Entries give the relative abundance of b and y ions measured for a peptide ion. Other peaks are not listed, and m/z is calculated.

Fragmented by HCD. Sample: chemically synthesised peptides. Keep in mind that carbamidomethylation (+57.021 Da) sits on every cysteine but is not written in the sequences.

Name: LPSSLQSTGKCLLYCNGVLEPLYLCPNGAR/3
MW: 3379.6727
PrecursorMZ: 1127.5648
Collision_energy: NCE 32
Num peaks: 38
175.119 81 y1
211.144 143 b2
246.156 12 y2
298.176 43 b3
303.178 47 y3
385.208 87 b4
498.292 79 b5
514.273 312 y5
580.292 25 b11^2
580.798 142 y10^2
626.351 142 b6
636.834 16 b12^2
674.304 264 y6
693.376 22 b13^2
713.383 29 b7
787.388 221 y7
814.430 44 b8
836.927 17 y15^2
871.452 35 b9
911.945 24 b16^2
940.456 51 b17^2
950.451 223 y8
989.990 24 b18^2
999.547 34 b10
1063.535 80 y9
1111.558 34 y19^2
1159.578 36 b11
1159.580 36 b21^2
1160.588 999 y10
1272.662 92 b12
1289.631 292 y11
1385.746 89 b13
1402.715 369 y12
1501.783 35 y13
1548.809 44 b14
1558.805 64 y14
1672.848 37 y15
1832.878 28 y16

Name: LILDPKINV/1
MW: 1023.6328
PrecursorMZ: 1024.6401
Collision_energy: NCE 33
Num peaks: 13
227.175 204 b2
232.129 49 y2
340.259 35 b3
345.213 87 y3
455.286 109 b4
473.308 119 y4
552.339 84 b5
570.361 999 y5
680.434 121 b6
685.388 30 y6
793.518 237 b7
798.472 30 y7
907.561 43 b8

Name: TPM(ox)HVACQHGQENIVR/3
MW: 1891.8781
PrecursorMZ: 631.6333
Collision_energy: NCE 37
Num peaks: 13
175.119 257 y1
199.108 103 b2
476.752 276 y8^2
501.314 201 y4
630.357 124 y5
632.271 236 b11^2
656.315 433 y11^2
705.849 337 y12^2
758.416 105 y6
774.378 390 y13^2
815.437 999 y7
952.496 374 y8
1311.622 210 y11

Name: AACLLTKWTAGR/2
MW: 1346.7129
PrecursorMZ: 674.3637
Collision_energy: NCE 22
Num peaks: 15
175.119 317 y1
303.112 448 b3
303.178 142 y3
404.225 208 y4
416.196 435 b4
523.311 145 y9^2
529.280 312 b5
590.305 521 y5
603.327 999 y10^2
630.328 257 b6
638.845 194 y11^2
718.399 444 y6
819.447 951 y7
932.531 524 y8
944.502 131 b8

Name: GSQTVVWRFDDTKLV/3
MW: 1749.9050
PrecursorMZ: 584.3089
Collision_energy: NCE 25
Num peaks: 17
118.086 90 y1
145.061 123 b2
231.170 142 y2
273.119 68 b3
374.167 135 b4
460.313 111 y4
473.235 70 b5
497.272 156 y8^2
572.304 227 b6
575.340 99 y5
590.311 457 y9^2
639.846 999 y10^2
689.380 576 y11^2
690.367 95 y6
739.904 999 y12^2
803.933 233 y13^2
847.449 92 y14^2

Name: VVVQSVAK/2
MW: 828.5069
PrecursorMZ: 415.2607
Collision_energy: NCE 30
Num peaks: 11
147.113 65 y1
199.144 356 b2
218.150 77 y2
298.213 12 b3
316.192 35 y6^2
317.218 56 y3
365.727 14 y7^2
404.250 184 y4
532.309 172 y5
631.377 999 y6
730.446 218 y7

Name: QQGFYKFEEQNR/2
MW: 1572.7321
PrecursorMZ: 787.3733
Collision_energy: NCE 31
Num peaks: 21
175.119 100 y1
257.124 145 b2
289.162 55 y2
314.146 73 b3
417.220 177 y3
461.214 54 b4
475.738 108 y7^2
546.263 243 y4
557.270 105 y8^2
579.267 45 b9^2
624.278 26 b5
630.804 35 y9^2
659.315 219 y10^2
675.306 381 y5
723.344 85 y11^2
752.373 13 b6
822.374 999 y6
950.469 629 y7
1113.532 473 y8
1260.601 117 y9
1317.622 447 y10

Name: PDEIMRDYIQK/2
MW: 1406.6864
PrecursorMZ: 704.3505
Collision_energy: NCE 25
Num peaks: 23
147.113 262 y1
213.087 62 b2
275.171 273 y2
342.130 126 b3
388.255 65 y3
455.214 62 b4
510.726 110 b8^2
533.789 61 y8^2
551.319 285 y4
567.268 77 b9^2
598.311 999 y9^2
631.298 369 b10^2
655.824 79 y10^2
666.346 24 y5
742.355 37 b6
822.447 34 y6
857.382 308 b7
953.487 91 y7
1020.445 152 b8
1066.571 77 y8
1133.530 602 b9
1195.614 63 y9
1261.588 342 b10

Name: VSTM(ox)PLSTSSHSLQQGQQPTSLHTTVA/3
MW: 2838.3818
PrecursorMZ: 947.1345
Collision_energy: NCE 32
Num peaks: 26
187.108 153 b2
189.123 100 y2
288.155 278 b3
435.191 354 b4
528.278 639 y5
620.320 67 y12^2
645.328 70 b6
728.394 102 y7
732.360 63 b7
748.379 82 y14^2
829.396 89 b16^2
916.966 81 y17^2
926.494 999 y9
960.482 59 y18^2
1003.998 56 y19^2
1054.522 126 y20^2
1098.038 151 y21^2
1100.021 228 b21^2
1154.580 94 y22^2
1203.106 616 y23^2
1239.633 319 y12
1276.624 64 y24^2
1472.705 56 b14
1495.750 74 y14
1608.834 83 y15
1695.866 100 y16

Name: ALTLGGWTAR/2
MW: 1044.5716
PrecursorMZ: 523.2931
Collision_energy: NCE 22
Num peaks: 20
175.119 30 y1
185.128 337 b2
246.156 64 y2
286.176 354 b3
347.204 58 y3
380.709 35 y7^2
399.260 81 b4
431.233 449 y8^2
456.282 65 b5
487.775 38 y9^2
513.303 11 b6
533.283 62 y4
590.305 231 y5
647.326 999 y6
699.382 10 b7
760.410 319 y7
800.430 6 b8
861.458 478 y8
871.467 4 b9
974.542 3 y9

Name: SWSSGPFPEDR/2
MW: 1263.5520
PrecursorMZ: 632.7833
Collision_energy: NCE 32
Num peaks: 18
175.119 192 y1
274.119 593 b2
290.146 122 y2
332.158 7 y5^2
361.151 64 b3
380.685 85 y6^2
409.196 21 y7^2
419.188 21 y3
452.712 6 y8^2
505.204 13 b5
516.241 440 y4
602.257 6 b6
663.310 62 y5
760.362 417 y6
817.384 380 y7
904.416 407 y8
975.421 3 b9
991.448 999 y9

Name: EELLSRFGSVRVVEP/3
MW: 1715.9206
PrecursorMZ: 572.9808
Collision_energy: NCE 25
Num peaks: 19
116.071 999 y1
245.113 21 y2
259.092 218 b2
364.701 6 b6^2
372.177 59 b3
485.261 7 b4
573.325 303 y10^2
599.351 24 y5
616.841 969 y11^2
673.383 782 y12^2
687.380 11 b12^2
698.420 17 y6
729.925 887 y13^2
736.915 126 b13^2
785.452 40 y7
794.446 66 y14^2
801.436 588 b14^2
842.473 54 y8
989.541 17 y9